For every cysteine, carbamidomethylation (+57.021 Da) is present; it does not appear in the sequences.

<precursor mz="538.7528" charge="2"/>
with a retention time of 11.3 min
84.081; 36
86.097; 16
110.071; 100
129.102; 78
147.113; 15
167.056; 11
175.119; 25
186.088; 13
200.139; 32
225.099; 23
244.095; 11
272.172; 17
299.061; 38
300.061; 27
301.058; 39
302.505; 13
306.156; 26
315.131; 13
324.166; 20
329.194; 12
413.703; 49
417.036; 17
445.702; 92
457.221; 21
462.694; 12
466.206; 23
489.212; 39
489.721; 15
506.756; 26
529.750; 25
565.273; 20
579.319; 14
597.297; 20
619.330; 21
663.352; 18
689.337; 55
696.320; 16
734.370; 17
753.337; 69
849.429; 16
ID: VSHGMVGM(ox)SR
Confidence: good, 95%
Other candidates: none
Modifications: oxidation on M8
Matched intensity: 53%
Cleavages seen: 7 of 9
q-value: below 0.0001
Observed mass: 1075.491 Da
Annotated peaks:
| m/z | ion |
|---|---|
| 110.07 | immonium H |
| 175.12 | y1 |
| 306.16 | b6++ |
| 324.17 | b3 |
| 413.70 | y8-CH4SO++ |
| 445.70 | y8++ |
| 457.22 | y9-CH4SO++ |
| 466.21 | y4 |
| 489.21 | y9++ |
| 506.76 | precursor-CH4SO++ |
| 529.75 | precursor-H2O++ |
| 565.27 | y5 |
| 689.34 | y7-CH4SO |
| 696.32 | y6 |
| 753.34 | y7 |

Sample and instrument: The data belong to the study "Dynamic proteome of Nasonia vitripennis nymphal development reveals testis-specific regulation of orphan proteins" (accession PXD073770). The sample comes from Nasonia vitripennis. Cleavage enzyme: trypsin. The spectra were recorded on Q Exactive HF.